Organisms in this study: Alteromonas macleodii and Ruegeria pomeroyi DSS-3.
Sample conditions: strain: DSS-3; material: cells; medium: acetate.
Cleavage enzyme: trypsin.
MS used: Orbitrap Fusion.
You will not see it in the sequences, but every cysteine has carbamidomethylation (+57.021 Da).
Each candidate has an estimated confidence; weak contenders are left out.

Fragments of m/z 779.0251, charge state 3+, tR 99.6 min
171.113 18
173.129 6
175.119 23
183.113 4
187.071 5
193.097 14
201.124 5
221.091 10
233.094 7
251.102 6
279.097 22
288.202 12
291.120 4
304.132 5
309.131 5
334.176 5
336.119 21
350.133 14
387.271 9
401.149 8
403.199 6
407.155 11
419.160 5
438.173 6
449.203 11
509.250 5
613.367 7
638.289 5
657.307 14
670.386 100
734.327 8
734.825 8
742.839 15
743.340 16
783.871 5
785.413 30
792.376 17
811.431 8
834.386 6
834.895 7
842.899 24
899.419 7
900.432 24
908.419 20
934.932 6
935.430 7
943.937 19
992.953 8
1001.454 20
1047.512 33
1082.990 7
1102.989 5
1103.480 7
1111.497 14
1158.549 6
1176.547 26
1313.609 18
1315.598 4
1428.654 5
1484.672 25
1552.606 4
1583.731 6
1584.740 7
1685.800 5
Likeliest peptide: LGYDAMTVGNHEFDDGPEVLR
Confidence: confident
Modifications: none
Mass error: -2.2 ppm
Intensity explained: 90%
Backbone bonds with an ion: 18 of 20
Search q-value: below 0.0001
Organism: Ruegeria pomeroyi
Order not fixed by the main ion series: A5-M6, P17-E18
Fragment assignments: b2 at 171.113, internal TV-CO at 173.129, y1 at 175.119, internal TV-H2O at 183.113, internal DA at 187.071, internal GY-CO at 193.097, internal TV at 201.124, internal GY at 221.091, internal MT at 233.094, internal YD-CO at 251.102, internal YD at 279.097, y2 at 288.202, internal AMT at 304.132, internal GNH at 309.131, b3 at 334.176, internal GYD at 336.119, internal YDA at 350.133, y3 at 387.271, internal AMTV at 403.199, internal GYDA at 407.155, internal DAMT at 419.160, internal GNHE at 438.173, b4 at 449.203, y5 at 613.367, y11 2+ at 657.307, y6 at 670.386, y13 2+ at 742.839, y13 2+ 13C at 743.340, y14-NH3 2+ at 783.871, y7 at 785.413, y14 2+ at 792.376, y15-NH3 2+ at 834.386, y15-NH3 2+ 13C at 834.895, y15 2+ at 842.899, y16-H2O 2+ at 899.419, y8 at 900.432, b9 at 908.419, y17-H2O 2+ at 934.932, y17-NH3 2+ at 935.430, y17 2+ at 943.937, y18 2+ at 1001.454, y9 at 1047.512, y19 2+ at 1082.990, y20-NH3 2+ at 1102.989, y20 2+ at 1111.497, y10-H2O at 1158.549, y10 at 1176.547, y11 at 1313.609, y13 at 1484.672, y14 at 1583.731, y14 13C at 1584.740